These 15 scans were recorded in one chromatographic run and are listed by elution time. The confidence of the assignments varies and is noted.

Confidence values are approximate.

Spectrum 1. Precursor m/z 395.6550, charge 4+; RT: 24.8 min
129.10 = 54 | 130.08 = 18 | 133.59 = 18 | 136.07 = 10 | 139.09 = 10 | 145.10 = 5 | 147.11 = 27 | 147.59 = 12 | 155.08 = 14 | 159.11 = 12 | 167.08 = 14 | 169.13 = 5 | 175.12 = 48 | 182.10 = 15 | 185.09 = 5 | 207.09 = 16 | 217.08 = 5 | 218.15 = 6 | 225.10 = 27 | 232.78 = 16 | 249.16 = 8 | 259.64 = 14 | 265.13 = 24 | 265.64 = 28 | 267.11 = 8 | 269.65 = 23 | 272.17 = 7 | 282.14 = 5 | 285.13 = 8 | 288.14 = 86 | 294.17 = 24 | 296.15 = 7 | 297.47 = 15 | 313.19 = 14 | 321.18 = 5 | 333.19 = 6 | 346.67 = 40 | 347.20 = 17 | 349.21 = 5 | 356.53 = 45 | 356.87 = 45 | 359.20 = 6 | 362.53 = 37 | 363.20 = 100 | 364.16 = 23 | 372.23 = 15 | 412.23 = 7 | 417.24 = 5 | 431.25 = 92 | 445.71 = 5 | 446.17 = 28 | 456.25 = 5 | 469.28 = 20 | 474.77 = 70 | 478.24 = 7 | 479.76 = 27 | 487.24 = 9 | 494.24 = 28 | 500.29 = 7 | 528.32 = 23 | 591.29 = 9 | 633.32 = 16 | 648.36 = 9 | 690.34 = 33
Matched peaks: {"175.12": "y1", "363.20": "y3", "494.24": "y4", "591.29": "y5", "296.15": "y5²⁺", "294.17": "b2", "147.59": "b2²⁺", "182.10": "b3-H2O²⁺", "446.17": "b7-H3PO4²⁺"}
Candidates, best first:
* RHSHS[Phospho]HS[Phospho]PMSTR | 65%
* RHS[Phospho]HSHS[Phospho]PMSTR | 20%
* RHS[Phospho]HS[Phospho]HSPMSTR | 10%
The fragments leave the site open.

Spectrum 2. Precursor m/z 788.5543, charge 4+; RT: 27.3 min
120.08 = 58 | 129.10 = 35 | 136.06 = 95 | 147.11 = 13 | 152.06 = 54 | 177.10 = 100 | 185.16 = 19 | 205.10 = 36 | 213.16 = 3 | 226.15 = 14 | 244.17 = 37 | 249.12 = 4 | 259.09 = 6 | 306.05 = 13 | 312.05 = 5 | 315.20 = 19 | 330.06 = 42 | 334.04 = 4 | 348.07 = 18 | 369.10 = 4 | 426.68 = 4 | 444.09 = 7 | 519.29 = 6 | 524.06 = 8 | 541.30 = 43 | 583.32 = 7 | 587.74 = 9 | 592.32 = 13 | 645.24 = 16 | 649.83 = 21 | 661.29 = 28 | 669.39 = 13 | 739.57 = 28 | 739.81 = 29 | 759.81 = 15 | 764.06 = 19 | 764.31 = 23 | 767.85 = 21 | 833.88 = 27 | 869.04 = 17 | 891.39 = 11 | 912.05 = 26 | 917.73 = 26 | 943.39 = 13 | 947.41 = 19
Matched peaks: {"147.11": "y1", "244.17": "y2", "315.20": "y3", "541.30": "y5", "669.39": "y6", "592.32": "y10²⁺", "649.83": "y11²⁺", "205.10": "b2", "587.74": "b10²⁺", "645.24": "b11²⁺", "129.10": "y1-H2O", "226.15": "y2-H2O", "519.29": "y9-NH3²⁺", "583.32": "y10-H2O²⁺", "177.10": "a2", "764.06": "prec-H3PO4⁴⁺", "120.08": "imm F", "764.31": "prec-H3PO4⁴⁺ 13C"}
Candidates, best first:
* GFEEEHKDSDDDS[Phospho]S[Phospho]DDEQEKKPEAPK | 70%
* GFEEEHKDS[Phospho]DDDS[Phospho]SDDEQEKKPEAPK | 10%
* GFEEEHKDS[Phospho]DDDSS[Phospho]DDEQEKKPEAPK | 5%
The fragments leave the site open.

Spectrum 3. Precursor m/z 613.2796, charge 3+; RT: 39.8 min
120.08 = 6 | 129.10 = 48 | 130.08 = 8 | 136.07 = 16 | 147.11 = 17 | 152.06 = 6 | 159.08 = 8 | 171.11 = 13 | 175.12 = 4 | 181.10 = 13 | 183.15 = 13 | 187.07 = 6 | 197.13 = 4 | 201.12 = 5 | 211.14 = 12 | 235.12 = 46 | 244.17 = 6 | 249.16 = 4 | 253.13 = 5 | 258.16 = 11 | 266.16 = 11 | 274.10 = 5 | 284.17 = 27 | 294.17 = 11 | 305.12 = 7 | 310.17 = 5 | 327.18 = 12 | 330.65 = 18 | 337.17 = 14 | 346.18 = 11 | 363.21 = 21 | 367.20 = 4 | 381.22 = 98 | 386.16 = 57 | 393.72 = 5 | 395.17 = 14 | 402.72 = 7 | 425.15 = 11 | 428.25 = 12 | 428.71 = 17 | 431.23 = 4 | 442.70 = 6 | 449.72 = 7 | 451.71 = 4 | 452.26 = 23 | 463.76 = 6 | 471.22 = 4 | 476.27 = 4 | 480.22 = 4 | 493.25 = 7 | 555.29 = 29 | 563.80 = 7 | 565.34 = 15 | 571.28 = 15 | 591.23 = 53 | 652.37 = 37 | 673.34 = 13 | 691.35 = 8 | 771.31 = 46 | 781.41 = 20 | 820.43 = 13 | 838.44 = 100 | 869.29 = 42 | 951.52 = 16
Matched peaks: {"147.11": "y1", "284.17": "y2", "381.22": "y3", "452.26": "y4", "565.34": "y5", "652.37": "y6", "781.41": "y7", "838.44": "y8", "951.52": "y9", "476.27": "y9²⁺", "258.16": "b2", "425.15": "b3", "129.10": "y1-H2O", "266.16": "y2-H2O", "363.21": "y3-H2O", "820.43": "y8-H2O", "327.18": "b3-H3PO4", "591.23": "b5-H3PO4", "869.29": "b7-H2O", "395.17": "b7-H3PO4²⁺", "451.71": "b8-H3PO4²⁺", "480.22": "b9-H3PO4²⁺", "171.11": "int LG", "187.07": "int GE", "201.12": "int SL", "235.12": "int PH", "274.10": "int GES"}
Candidates, best first:
* TRS[Phospho]PS[Phospho]PTLGESLAPHK | 95%
Precursor mass error: -0.1 ppm

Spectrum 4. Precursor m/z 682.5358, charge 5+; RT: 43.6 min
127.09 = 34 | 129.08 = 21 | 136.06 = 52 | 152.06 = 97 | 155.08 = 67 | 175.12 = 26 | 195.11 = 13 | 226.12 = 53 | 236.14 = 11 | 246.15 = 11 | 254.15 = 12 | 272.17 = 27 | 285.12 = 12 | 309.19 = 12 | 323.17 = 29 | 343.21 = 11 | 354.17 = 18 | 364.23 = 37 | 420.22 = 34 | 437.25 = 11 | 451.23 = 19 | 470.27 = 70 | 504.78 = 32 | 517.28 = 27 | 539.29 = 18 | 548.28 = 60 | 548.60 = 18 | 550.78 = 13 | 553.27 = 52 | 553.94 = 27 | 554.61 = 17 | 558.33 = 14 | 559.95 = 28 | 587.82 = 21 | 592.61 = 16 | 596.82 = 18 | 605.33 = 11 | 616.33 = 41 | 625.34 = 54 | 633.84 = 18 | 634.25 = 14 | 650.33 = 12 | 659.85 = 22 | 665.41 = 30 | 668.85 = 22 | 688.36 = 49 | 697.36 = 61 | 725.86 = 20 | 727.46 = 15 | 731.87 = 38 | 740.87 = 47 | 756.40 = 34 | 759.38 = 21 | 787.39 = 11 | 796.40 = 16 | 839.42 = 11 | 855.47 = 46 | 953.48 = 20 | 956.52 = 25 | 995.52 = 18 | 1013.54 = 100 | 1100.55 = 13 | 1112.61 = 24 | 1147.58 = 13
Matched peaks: {"175.12": "y1", "246.15": "y2", "343.21": "y3", "553.27": "b5", "650.33": "b6", "1100.55": "b10", "759.38": "y7-H3PO4", "953.48": "y9-H3PO4", "1147.58": "y11-H3PO4"}
Candidates, best first:
* APQQQPPPQQPPPPQPPPQQPPPPPSYS[Phospho]PAR | 70%
* APQQQPPPQQPPPPQPPPQQPPPPPS[Phospho]YSPAR | 15%
The fragments leave the site open.

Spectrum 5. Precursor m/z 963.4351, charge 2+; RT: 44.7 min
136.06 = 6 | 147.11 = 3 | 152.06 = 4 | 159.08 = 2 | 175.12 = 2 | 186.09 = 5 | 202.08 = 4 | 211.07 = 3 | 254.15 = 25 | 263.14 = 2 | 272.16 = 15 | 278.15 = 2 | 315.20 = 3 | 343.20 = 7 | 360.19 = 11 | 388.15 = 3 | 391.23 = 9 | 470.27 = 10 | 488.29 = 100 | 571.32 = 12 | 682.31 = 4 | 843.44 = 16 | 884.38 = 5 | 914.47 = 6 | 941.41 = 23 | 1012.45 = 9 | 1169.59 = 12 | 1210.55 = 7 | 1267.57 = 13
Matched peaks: {"147.11": "y1", "391.23": "y3", "488.29": "y4", "884.38": "y7", "941.41": "y8", "1012.45": "y9", "1210.55": "y11", "1267.57": "y12", "159.08": "b2", "272.16": "b3", "343.20": "b4", "470.27": "y4-H2O", "571.32": "y5-H3PO4", "843.44": "y8-H3PO4", "914.47": "y9-H3PO4", "1169.59": "y12-H3PO4", "254.15": "b3-H2O", "315.20": "a4", "186.09": "int AN", "202.08": "int NS", "388.15": "int ANSD"}
Candidates, best first:
* ASIANSDGPTAGSQT[Phospho]PPFK | 85%
* ASIANSDGPTAGS[Phospho]QTPPFK | 10%
The fragments leave the site open.
Precursor mass error: -0.6 ppm

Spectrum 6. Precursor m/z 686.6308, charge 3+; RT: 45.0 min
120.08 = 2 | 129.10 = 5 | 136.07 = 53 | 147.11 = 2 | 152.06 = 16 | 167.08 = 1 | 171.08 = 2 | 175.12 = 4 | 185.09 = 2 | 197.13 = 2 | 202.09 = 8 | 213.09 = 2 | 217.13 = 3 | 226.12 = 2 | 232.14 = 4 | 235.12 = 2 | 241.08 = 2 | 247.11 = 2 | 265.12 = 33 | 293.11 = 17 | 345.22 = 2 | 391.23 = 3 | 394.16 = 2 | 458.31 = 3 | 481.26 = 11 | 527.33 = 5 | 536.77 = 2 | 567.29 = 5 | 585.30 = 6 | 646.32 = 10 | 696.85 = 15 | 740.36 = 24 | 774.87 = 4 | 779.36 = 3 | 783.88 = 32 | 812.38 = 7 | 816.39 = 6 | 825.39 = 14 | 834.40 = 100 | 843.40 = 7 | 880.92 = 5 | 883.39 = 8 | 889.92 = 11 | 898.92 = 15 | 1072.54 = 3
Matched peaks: {"175.12": "y1", "232.14": "y2", "345.22": "y3", "458.31": "y4", "883.39": "y16²⁺", "293.11": "b2", "394.16": "b3", "527.33": "y5-H3PO4", "481.26": "y8-H3PO4²⁺", "567.29": "y10-H3PO4²⁺", "646.32": "y12-H3PO4²⁺", "696.85": "y13-H3PO4²⁺", "740.36": "y14-H3PO4²⁺", "783.88": "y15-H3PO4²⁺", "834.40": "y16-H3PO4²⁺", "898.92": "y17-H3PO4²⁺", "265.12": "a2", "136.07": "imm Y"}
Candidates, best first:
* YETSSTSAGDRYDS[Phospho]LLGR | 99%
Precursor mass error: -1.6 ppm

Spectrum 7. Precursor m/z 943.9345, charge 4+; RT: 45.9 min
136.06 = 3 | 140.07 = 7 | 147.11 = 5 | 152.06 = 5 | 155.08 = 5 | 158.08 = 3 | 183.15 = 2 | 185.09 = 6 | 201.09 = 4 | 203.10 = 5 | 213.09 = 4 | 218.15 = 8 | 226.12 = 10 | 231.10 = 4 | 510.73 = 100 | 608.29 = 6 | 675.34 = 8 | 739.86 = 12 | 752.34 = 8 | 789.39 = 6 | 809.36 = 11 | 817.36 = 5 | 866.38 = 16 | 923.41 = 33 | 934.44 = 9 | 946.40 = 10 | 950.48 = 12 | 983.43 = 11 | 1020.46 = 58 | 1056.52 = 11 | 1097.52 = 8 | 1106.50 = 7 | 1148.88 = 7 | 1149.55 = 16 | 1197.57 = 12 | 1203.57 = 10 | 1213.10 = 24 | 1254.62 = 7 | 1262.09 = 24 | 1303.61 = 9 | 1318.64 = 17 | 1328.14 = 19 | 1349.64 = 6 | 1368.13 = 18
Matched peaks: {"147.11": "y1", "218.15": "y2", "608.29": "y6", "752.34": "y8", "809.36": "y9", "866.38": "y10", "923.41": "y11", "1020.46": "y12", "510.73": "y12²⁺", "983.43": "y20²⁺", "1106.50": "y32³⁺", "231.10": "b2", "934.44": "y20-H3PO4²⁺", "213.09": "b2-H2O", "1203.57": "b21-H2O²⁺", "1303.61": "b23-H2O²⁺", "1328.14": "b24-H3PO4²⁺", "1368.13": "b24-H2O²⁺", "203.10": "a2", "155.08": "int PG", "201.09": "int AE", "226.12": "int PQ"}
Candidates, best first:
* ETPQGELRPEVVEDEVPRS[Phospho]PVAEEPGGGGSSSSEAK | 90%
Precursor mass error: -0.6 ppm

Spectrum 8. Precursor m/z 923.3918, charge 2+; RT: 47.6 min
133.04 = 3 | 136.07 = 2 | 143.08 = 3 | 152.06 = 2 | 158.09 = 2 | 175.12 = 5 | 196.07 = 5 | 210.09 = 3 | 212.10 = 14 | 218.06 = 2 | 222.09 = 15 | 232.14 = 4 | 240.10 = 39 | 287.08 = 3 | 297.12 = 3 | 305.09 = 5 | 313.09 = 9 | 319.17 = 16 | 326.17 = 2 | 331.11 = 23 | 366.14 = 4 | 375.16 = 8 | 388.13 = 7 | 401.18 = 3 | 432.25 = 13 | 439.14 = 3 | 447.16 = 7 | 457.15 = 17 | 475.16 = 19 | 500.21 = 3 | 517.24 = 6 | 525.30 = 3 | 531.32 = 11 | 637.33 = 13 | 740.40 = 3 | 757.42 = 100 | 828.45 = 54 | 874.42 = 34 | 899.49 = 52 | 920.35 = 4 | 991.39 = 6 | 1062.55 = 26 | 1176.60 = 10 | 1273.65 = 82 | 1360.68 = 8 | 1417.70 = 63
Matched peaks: {"175.12": "y1", "232.14": "y2", "319.17": "y3", "432.25": "y4", "531.32": "y5", "757.42": "y7", "828.45": "y8", "899.49": "y9", "1062.55": "y10", "1176.60": "y11", "1273.65": "y12", "637.33": "y12²⁺", "1360.68": "y13", "1417.70": "y14", "158.09": "y1-NH3", "740.40": "y7-NH3", "331.11": "b3-H3PO4", "388.13": "b4-H3PO4", "475.16": "b5-H3PO4", "920.35": "b9-H3PO4", "991.39": "b10-H3PO4", "143.08": "int AA", "212.10": "int PN", "218.06": "int C[Carbamidomethyl]G", "287.08": "int C[Carbamidomethyl]GS-H2O", "305.09": "int C[Carbamidomethyl]GS", "326.17": "int PEV", "375.16": "int PNY", "517.24": "int PNYAA", "133.04": "imm C(cam)"}
Candidates, best first:
* TS[Phospho]C[Carbamidomethyl]GSPNYAAPEVISGR | 55%
* T[Phospho]SC[Carbamidomethyl]GSPNYAAPEVISGR | 40%
The fragments leave the site open.

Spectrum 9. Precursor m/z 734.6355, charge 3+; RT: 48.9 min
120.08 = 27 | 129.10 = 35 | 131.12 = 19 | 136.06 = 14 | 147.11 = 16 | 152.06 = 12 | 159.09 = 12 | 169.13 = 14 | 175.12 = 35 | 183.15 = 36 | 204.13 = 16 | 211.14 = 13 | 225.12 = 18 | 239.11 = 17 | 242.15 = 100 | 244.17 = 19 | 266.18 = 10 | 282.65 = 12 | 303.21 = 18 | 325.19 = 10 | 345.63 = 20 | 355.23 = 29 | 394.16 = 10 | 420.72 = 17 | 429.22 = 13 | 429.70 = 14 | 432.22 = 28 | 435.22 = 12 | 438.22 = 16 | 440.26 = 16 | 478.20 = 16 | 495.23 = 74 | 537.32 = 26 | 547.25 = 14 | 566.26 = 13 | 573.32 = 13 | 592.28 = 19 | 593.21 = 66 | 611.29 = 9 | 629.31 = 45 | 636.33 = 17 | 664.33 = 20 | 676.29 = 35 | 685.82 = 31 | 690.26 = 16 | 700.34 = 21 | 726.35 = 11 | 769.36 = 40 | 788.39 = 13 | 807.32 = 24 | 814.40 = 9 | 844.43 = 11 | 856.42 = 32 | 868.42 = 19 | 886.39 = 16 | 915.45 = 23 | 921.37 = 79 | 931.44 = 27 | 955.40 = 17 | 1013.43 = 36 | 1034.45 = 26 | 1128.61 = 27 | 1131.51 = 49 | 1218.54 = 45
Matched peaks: {"175.12": "y1", "432.22": "y3", "547.25": "y4", "676.29": "y5", "807.32": "y6", "921.37": "y7", "1034.45": "y8", "1131.51": "y9", "566.26": "y9²⁺", "1218.54": "y10", "593.21": "b5-H3PO4", "690.26": "b6-H3PO4", "345.63": "b6-H3PO4²⁺", "394.16": "b7-H3PO4²⁺", "592.28": "b11-H3PO4²⁺", "325.19": "int PIN"}
Candidates, best first:
* S[Phospho]RDAT[Phospho]PPVSPINMEDQER | 99%
Precursor mass error: -0.7 ppm

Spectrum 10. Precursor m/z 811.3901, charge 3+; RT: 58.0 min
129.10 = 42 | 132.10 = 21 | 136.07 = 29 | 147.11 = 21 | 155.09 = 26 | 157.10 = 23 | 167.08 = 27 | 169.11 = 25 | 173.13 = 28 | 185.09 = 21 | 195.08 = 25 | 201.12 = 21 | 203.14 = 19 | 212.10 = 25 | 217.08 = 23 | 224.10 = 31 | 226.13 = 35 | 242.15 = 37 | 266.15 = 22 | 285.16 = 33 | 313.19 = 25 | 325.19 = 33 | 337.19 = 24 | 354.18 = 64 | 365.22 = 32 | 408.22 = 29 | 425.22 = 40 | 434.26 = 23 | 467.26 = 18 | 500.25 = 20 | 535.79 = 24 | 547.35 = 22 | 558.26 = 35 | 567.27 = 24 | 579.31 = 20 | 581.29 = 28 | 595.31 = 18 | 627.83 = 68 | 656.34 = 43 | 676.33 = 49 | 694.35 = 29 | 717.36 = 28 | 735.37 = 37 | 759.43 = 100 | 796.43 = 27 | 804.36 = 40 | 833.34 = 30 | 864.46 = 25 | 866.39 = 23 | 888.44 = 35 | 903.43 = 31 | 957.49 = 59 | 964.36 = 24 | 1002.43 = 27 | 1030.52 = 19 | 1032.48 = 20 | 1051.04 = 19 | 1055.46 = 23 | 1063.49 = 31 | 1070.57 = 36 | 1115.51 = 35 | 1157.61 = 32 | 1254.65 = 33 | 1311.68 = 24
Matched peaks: {"147.11": "y1", "434.26": "y4", "547.35": "y5", "759.43": "y7", "1055.46": "y9", "217.08": "b2", "581.29": "b6", "129.10": "y1-H2O", "957.49": "y9-H3PO4", "1070.57": "y10-H3PO4", "535.79": "y10-H3PO4²⁺", "1157.61": "y11-H3PO4", "579.31": "y11-H3PO4²⁺", "1254.65": "y12-H3PO4", "627.83": "y12-H3PO4²⁺", "1311.68": "y13-H3PO4", "656.34": "y13-H3PO4²⁺", "1063.49": "b12-NH3", "266.15": "int PPA", "285.16": "int AVN", "365.22": "int PPAV"}
Candidates, best first:
* TDPPAVNGASLGPSIS[Phospho]EPDLTSVK | 90%
Precursor mass error: -1.4 ppm

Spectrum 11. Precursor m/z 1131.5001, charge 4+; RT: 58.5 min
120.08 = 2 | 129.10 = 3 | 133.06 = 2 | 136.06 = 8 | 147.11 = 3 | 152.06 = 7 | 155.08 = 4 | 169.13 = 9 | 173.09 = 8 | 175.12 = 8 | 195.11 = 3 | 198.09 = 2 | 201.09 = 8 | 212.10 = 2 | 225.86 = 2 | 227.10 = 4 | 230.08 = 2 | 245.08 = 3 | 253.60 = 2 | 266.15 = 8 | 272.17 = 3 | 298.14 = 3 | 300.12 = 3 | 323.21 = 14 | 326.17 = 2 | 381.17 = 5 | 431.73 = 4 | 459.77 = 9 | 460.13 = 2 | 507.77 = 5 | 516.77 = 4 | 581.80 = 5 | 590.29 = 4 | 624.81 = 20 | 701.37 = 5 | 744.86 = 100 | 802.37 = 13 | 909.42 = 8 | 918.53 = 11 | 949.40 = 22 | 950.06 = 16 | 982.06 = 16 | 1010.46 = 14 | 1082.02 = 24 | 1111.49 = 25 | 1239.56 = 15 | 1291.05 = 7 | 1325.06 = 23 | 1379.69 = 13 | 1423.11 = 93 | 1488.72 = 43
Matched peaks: {"175.12": "y1", "272.17": "y2", "918.53": "y7", "459.77": "y7²⁺", "581.80": "y9²⁺", "1488.72": "y12", "744.86": "y12²⁺", "802.37": "y13²⁺", "909.42": "y15²⁺", "1010.46": "y17²⁺", "1111.49": "y19²⁺", "1291.05": "y22²⁺", "201.09": "b2", "298.14": "b3", "173.09": "a2", "195.11": "int PP", "212.10": "int PN", "227.10": "int EP", "230.08": "int ND", "245.08": "int DE", "323.21": "int PPK", "326.17": "int PEV", "120.08": "imm F"}
Candidates, best first:
* AEPPKPEVVDSTES[Phospho]IPVSDEDSDAMVDDPNDEDFVPFRPR | 30%
* AEPPKPEVVDS[Phospho]TESIPVSDEDSDAMVDDPNDEDFVPFRPR | 25%
* AEPPKPEVVDSTESIPVS[Phospho]DEDSDAMVDDPNDEDFVPFRPR | 25%
* AEPPKPEVVDST[Phospho]ESIPVSDEDSDAMVDDPNDEDFVPFRPR | 10%
The fragments leave the site open.

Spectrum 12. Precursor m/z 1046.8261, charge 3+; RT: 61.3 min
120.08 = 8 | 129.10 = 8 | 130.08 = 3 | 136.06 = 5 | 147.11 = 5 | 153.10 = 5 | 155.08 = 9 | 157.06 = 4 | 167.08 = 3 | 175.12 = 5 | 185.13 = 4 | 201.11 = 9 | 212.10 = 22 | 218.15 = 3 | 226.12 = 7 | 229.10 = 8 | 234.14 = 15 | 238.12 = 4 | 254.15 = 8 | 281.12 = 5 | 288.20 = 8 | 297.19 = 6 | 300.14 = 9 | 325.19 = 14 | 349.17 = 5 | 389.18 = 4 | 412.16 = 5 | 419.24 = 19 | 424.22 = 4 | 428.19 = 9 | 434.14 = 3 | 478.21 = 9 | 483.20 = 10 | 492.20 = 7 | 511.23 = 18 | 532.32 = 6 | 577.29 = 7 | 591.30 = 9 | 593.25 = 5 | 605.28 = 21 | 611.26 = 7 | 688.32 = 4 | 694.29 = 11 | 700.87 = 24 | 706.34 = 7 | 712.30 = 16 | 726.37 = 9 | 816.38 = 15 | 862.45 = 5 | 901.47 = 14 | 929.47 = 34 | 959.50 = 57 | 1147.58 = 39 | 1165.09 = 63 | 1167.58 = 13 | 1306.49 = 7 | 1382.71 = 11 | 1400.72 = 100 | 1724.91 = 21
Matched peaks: {"147.11": "y1", "234.14": "y2", "349.17": "y3", "478.21": "y4", "591.30": "y5", "862.45": "y8", "959.50": "y9", "1147.58": "y11", "1400.72": "y14", "700.87": "y14²⁺", "1724.91": "y17", "1165.09": "y22²⁺", "129.10": "y1-H2O", "130.08": "y1-NH3", "1382.71": "y14-H2O", "281.12": "b3-H3PO4", "412.16": "b4-H3PO4", "483.20": "b5-H3PO4", "611.26": "b6-H3PO4", "712.30": "b7-H3PO4", "155.08": "int PG", "201.11": "int PM-CO", "212.10": "int PN", "229.10": "int PM", "254.15": "int PGV", "300.14": "int PMA", "325.19": "int LPN", "424.22": "int QTPP", "428.19": "int PMAQ", "492.20": "int PPC[Carbamidomethyl]H", "605.28": "int PPC[Carbamidomethyl]HL"}
Candidates, best first:
* NS[Phospho]PMAQTPPC[Carbamidomethyl]HLPNIPGVTSPGTLIEDSK | 95%
Precursor mass error: +0.1 ppm

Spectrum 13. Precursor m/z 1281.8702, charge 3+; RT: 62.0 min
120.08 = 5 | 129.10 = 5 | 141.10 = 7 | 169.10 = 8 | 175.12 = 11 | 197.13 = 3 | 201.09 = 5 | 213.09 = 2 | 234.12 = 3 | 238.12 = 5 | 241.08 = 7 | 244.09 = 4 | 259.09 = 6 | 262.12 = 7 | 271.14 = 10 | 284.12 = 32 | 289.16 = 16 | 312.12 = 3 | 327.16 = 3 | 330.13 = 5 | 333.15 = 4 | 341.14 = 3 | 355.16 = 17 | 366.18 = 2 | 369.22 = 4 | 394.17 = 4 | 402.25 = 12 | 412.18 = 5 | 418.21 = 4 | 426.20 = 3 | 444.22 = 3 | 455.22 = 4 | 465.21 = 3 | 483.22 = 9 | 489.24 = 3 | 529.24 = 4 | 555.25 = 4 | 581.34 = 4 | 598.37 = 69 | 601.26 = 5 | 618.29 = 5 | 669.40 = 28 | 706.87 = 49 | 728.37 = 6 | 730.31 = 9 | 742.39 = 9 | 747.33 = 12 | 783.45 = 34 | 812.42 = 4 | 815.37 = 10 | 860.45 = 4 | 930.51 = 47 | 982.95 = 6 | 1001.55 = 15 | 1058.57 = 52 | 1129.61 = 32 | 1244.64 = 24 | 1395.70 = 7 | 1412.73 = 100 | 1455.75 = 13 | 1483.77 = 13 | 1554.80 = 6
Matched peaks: {"175.12": "y1", "289.16": "y2", "402.25": "y3", "598.37": "y5", "669.40": "y6", "783.45": "y7", "930.51": "y8", "1001.55": "y9", "1058.57": "y10", "1129.61": "y11", "1244.64": "y12", "1412.73": "y14", "706.87": "y14²⁺", "1483.77": "y15", "742.39": "y15²⁺", "1554.80": "y16", "271.14": "b3", "418.21": "b4", "489.24": "b5", "618.29": "b6", "747.33": "b7", "581.34": "y5-NH3", "1395.70": "y14-NH3", "601.26": "b6-NH3", "730.31": "b7-NH3", "129.10": "a2", "141.10": "int AP-CO", "169.10": "int AP", "197.13": "int PV", "234.12": "int NF-CO", "241.08": "int EE-H2O", "244.09": "int DAG", "259.09": "int EE", "262.12": "int NF", "284.12": "int PAD", "312.12": "int AEE-H2O", "330.13": "int AEE", "333.15": "int NFA", "355.16": "int APAD", "412.18": "int PADAG", "483.22": "int PADAGA", "120.08": "imm F"}
Candidates, best first:
* GVNFAEEPMQS[Phospho]DSEDGEEEEAAPADAGAFNAPVINR | 55%
* GVNFAEEPMQSDS[Phospho]EDGEEEEAAPADAGAFNAPVINR | 45%
The fragments leave the site open.

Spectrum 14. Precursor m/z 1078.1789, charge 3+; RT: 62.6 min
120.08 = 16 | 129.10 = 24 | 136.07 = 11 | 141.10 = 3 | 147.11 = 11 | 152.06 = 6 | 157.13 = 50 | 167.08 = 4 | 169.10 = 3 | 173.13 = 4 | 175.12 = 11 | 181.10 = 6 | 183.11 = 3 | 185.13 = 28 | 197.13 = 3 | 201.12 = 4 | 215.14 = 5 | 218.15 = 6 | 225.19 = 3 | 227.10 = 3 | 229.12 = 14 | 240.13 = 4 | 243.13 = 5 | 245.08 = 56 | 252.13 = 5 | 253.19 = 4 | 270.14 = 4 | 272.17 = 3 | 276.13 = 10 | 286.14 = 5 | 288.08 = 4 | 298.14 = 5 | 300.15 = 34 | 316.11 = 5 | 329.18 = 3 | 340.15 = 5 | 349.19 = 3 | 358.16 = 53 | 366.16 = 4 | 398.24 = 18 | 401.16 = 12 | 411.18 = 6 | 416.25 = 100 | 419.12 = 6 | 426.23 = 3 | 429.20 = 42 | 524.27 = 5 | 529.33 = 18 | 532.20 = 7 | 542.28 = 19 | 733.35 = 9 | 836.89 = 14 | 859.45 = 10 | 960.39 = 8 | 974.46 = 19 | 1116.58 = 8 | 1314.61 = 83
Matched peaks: {"147.11": "y1", "218.15": "y2", "416.25": "y4", "529.33": "y5", "859.45": "y8", "974.46": "y9", "1314.61": "y12", "836.89": "y15²⁺", "185.13": "b2", "300.15": "b3", "429.20": "b4", "542.28": "b5", "960.39": "b9", "129.10": "y1-H2O", "201.12": "y2-NH3", "398.24": "y4-H2O", "411.18": "b4-H2O", "524.27": "b5-H2O", "157.13": "a2", "215.14": "int EL-CO", "227.10": "int PE", "229.12": "int LD", "243.13": "int EL", "245.08": "int DE", "252.13": "int PTA-H2O", "270.14": "int PTA", "276.13": "int FQ", "286.14": "int GDI", "288.08": "int DGD", "340.15": "int LDE-H2O", "358.16": "int LDE", "401.16": "int DGDI", "419.12": "int MDGD", "120.08": "imm F"}
Candidates, best first:
* ALDELMDGDIIVFQKDDPENDNSELPTAK | 90%
Precursor mass error: +0.6 ppm

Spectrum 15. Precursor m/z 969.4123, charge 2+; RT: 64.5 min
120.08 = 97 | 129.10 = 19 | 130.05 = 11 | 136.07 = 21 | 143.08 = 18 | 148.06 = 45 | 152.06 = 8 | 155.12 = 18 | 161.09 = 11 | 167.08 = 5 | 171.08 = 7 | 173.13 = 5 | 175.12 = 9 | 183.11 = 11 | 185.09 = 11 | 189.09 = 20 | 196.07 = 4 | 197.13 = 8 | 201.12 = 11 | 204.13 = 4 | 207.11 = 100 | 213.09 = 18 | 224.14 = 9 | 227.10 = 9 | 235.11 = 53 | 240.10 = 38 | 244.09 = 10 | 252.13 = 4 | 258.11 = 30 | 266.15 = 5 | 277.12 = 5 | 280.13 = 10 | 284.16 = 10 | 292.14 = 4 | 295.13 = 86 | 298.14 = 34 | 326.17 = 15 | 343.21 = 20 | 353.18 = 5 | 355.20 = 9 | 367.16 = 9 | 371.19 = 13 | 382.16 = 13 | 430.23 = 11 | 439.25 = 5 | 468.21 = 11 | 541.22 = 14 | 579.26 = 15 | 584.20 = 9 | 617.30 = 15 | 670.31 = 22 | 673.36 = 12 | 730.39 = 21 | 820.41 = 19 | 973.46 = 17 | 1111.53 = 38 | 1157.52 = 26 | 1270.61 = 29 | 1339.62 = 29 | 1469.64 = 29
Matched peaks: {"148.06": "y1", "295.13": "y2", "382.16": "y3", "820.41": "y7", "1111.53": "y10", "1469.64": "y13", "189.09": "b2", "584.20": "b5", "130.05": "y1-H2O", "277.12": "y2-H2O", "171.08": "b2-H2O", "258.11": "b3-H3PO4", "371.19": "b4-H3PO4", "161.09": "a2", "292.14": "int GPH", "326.17": "int PDL", "439.25": "int PDLL", "673.36": "int PHPDLL", "120.08": "imm F"}
Candidates, best first:
* TSS[Phospho]LDNEGPHPDLLSFE | 80%
* TS[Phospho]SLDNEGPHPDLLSFE | 15%
The fragments leave the site open.

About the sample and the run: Sample organism: Homo sapiens. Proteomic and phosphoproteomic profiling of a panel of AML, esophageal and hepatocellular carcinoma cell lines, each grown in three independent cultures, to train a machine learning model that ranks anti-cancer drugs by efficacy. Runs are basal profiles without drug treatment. The sample: material: cancer cell line. The proteins underwent trypsin digestion. Analysis was carried out on Q Exactive Plus.